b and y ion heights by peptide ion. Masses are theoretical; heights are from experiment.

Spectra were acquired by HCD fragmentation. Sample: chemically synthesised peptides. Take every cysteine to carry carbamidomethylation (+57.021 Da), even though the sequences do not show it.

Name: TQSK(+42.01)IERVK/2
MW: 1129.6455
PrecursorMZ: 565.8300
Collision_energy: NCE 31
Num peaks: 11
147.113 38 y1
230.114 48 b2
402.282 5 y3
443.243 6 b7++
451.277 21 y7++
515.306 14 y8++
531.325 15 y4
644.409 34 y5
814.515 24 y6
901.547 100 y7
984.547 7 b8

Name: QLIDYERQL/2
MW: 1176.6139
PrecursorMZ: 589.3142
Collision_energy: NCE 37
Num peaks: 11
132.102 6 y1
242.150 20 b2
260.160 3 y2
355.234 2 b3
416.262 22 y3
523.767 8 b8++
545.304 19 y4
708.367 76 y5
823.394 100 y6
936.479 76 y7
1049.563 10 y8

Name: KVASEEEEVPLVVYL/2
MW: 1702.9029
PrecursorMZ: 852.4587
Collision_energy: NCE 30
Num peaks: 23
132.102 2 y1
228.171 3 b2
295.165 95 y2
299.208 2 b3
394.234 10 y3
451.709 4 b8++
493.302 2 y4
501.243 12 b9++
515.282 3 b5
549.769 59 b10++
606.311 48 b11++
644.325 4 b6
655.846 45 b12++
703.439 14 y6
705.380 8 b13++
773.368 3 b7
786.911 2 b14++
902.410 18 b8
1001.479 100 b9
1098.531 2 b10
1211.615 49 b11
1310.684 37 b12
1409.752 22 b13

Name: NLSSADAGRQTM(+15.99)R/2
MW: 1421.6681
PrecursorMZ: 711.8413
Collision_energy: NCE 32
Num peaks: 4
175.119 21 y1
228.134 29 b2
418.214 100 y7++
588.262 7 b6

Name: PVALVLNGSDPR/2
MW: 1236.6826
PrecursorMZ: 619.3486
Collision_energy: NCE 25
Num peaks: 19
175.119 2 y1
197.128 13 b2
268.166 18 b3
272.172 100 y2
381.250 21 b4
387.199 1 y3
474.231 1 y4
480.318 21 b5
531.252 7 y5
593.402 10 b6
645.295 14 y6
707.445 4 b7
758.379 29 y7
851.499 2 b9
857.448 21 y8
966.525 46 b10
970.532 11 y9
1041.569 26 y10
1140.637 3 y11

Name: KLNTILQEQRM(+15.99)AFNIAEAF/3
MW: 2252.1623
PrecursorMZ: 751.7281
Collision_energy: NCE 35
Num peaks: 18
166.086 95 y1
237.123 39 y2
242.186 6 b2
356.229 4 b3
366.166 3 y3
457.277 3 b4
570.361 10 b5
612.857 4 b10++
683.445 8 b6
686.374 5 b11++
721.893 27 b12++
795.427 20 b13++
811.504 2 b7
852.448 100 b14++
908.991 18 b15++
940.546 3 b8
944.509 7 b16++
1009.030 5 b17++

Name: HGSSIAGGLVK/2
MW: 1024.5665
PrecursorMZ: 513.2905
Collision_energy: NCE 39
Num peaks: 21
147.113 81 y1
195.088 86 b2
246.181 48 y2
277.140 14 b6++
282.120 16 b3
305.651 15 b7++
334.162 8 b8++
359.265 8 y3
369.152 15 b4
416.287 12 y4
473.308 22 y5
482.236 26 b5
544.345 22 y6
553.273 18 b6
610.294 8 b7
657.429 5 y7
667.316 100 b8
780.400 47 b9
831.493 12 y9
879.468 5 b10
888.515 26 y10

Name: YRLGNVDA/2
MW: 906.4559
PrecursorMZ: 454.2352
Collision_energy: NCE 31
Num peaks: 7
205.082 37 y2
320.172 14 b2
433.256 5 b3
490.277 9 b4
604.320 100 b5
703.389 26 b6
818.416 34 b7

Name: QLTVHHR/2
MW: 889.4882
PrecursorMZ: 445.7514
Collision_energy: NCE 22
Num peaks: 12
175.119 39 y1
242.150 29 b2
312.178 32 y2
325.180 26 y5++
343.198 3 b3
381.722 16 y6++
449.237 52 y3
548.305 16 y4
579.325 3 b5
649.353 100 y5
716.384 3 b6
762.437 3 y6

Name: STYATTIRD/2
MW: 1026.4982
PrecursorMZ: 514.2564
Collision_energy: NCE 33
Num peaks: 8
189.087 18 b2
290.146 8 y2
352.150 4 b3
403.230 10 y3
504.278 26 y4
605.325 82 y5
676.362 100 y6
839.426 87 y7

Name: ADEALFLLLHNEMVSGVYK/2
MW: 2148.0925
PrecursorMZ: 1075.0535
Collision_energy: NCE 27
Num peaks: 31
147.113 15 y1
310.176 62 y2
316.114 15 b3
387.151 31 b4
466.266 13 y4
500.235 28 b5
553.298 46 y5
647.304 33 b6
652.366 11 y6
751.905 8 y13++
760.388 50 b7
783.407 12 y7
825.440 20 y14++
873.472 44 b8
881.982 12 y15++
912.450 10 y8
917.500 9 y16++
982.021 18 y17++
986.556 20 b9
1026.492 40 y9
1123.615 19 b10
1163.551 100 y10
1237.658 10 b11
1276.635 67 y11
1366.700 8 b12
1389.719 52 y12
1497.741 14 b13
1502.804 33 y13
1596.809 14 b14
1649.872 20 y14
1839.931 19 b17

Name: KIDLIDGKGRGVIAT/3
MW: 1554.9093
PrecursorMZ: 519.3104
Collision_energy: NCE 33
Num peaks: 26
120.066 100 y1
191.103 39 y2
242.186 8 b2
304.187 1 y3
357.213 14 b3
401.251 1 y8++
429.761 21 y9++
470.297 23 b4
487.275 5 y10++
543.817 5 y11++
548.827 11 b10++
577.338 4 b11++
583.381 8 b5
600.359 5 y12++
626.872 40 b12++
657.872 18 y13++
673.399 15 y7
683.414 32 b13++
698.408 16 b6
714.414 12 y14++
718.933 21 b14++
801.494 1 y8
858.516 6 y9
973.543 8 y10
1086.627 2 y11
1096.647 2 b10